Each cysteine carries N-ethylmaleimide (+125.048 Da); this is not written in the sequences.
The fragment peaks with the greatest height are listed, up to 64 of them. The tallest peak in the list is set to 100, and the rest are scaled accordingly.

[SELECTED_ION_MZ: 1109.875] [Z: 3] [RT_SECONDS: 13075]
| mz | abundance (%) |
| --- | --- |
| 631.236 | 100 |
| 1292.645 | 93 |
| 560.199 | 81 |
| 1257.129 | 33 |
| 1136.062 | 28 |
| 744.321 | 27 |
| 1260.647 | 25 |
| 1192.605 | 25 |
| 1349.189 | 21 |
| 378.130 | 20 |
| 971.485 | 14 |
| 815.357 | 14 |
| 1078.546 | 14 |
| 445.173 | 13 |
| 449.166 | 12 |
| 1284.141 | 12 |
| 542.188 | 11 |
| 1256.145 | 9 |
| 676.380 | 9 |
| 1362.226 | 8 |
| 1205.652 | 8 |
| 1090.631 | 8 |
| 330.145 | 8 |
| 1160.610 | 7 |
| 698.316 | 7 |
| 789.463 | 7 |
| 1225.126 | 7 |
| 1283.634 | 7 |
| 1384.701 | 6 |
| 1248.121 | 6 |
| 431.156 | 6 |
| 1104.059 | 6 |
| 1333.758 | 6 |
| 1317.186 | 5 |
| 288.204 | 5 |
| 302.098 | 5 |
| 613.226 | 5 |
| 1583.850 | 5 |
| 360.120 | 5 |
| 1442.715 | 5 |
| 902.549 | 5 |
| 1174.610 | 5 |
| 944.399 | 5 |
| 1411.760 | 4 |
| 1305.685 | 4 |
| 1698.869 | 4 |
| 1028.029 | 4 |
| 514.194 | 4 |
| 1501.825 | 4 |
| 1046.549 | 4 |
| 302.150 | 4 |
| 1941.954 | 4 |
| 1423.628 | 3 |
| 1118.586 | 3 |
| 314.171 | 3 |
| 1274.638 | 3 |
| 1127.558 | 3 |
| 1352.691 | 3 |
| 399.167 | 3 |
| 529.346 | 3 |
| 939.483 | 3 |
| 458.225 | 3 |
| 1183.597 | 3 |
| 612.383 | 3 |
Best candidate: [Gln->pyro-Glu]-QAFDDAIAELDTLNEDSYKDSTLIM[Oxidation]QLLR
Probability: 0.99
Not ruled out: nothing close
Mods: cyclisation to pyroglutamate on the N-terminus and oxidation on M25
Chemical formula: C144H227N35O53S
Theoretical neutral mass: 3326.5864 Da
Explained intensity: 90%
Bond coverage: 21 of 28
Source protein: 14-3-3 protein zeta (14-3-3zeta, P29310)
Position in protein: 197-225
Taxon: Drosophila melanogaster
Neutral mass: 3326.603 Da
Order taken from the database: Q1-F3, N14-E15, S17-Y18, S21-T22, Q26-L27, L28-R29
Explained peaks:
* 288.204 = y2
* 529.346 = y4
* 676.380 = y5
* 789.463 = y6
* 902.549 = y7
* 1090.631 = y9
* 1205.652 = y10
* 1333.758 = y11
* 1583.850 = y13
* 1698.869 = y14
* 1941.954 = y16
* 971.485 = y16²⁺
* 1028.029 = y17²⁺
* 1078.546 = y18²⁺
* 1136.062 = y19²⁺
* 1192.605 = y20²⁺
* 1257.129 = y21²⁺
* 1292.645 = y22²⁺
* 1349.189 = y23²⁺
* 1384.701 = y24²⁺
* 330.145 = b3
* 445.173 = b4
* 560.199 = b5
* 631.236 = b6
* 744.321 = b7
* 815.357 = b8
* 944.399 = b9
* 612.383 = y5-CH4SO
* 939.483 = y16-CH4SO²⁺
* 1046.549 = y18-CH4SO²⁺
* 1104.059 = y19-CH4SO²⁺
* 1127.558 = y19-NH3²⁺
* 1160.610 = y20-CH4SO²⁺
* 1183.597 = y20-H2O²⁺
* 1225.126 = y21-CH4SO²⁺
* 1248.121 = y21-H2O²⁺
* 1260.647 = y22-CH4SO²⁺
* 1283.634 = y22-H2O²⁺
* 1284.141 = y22-NH3²⁺
* 1317.186 = y23-CH4SO²⁺
* 542.188 = b5-H2O
* 613.226 = b6-H2O
* 302.150 = a3
* 302.098 = internal DDA
* 314.171 = internal IAE
* 378.130 = internal FDD
* 449.166 = internal AFDD
* 458.225 = internal TLNE

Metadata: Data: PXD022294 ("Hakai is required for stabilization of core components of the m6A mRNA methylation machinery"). The origin of the sample is Drosophila melanogaster. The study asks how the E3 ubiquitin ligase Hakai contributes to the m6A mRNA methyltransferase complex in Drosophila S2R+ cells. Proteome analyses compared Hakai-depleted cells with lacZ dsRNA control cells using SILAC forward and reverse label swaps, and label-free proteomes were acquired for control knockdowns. Experimental condition: strain: S2R+; material: cells; genotype: control knockdown (lacZ dsRNA). Protein cleavage by trypsin. Fragment spectra were generated by HCD and measured on Q Exactive Plus.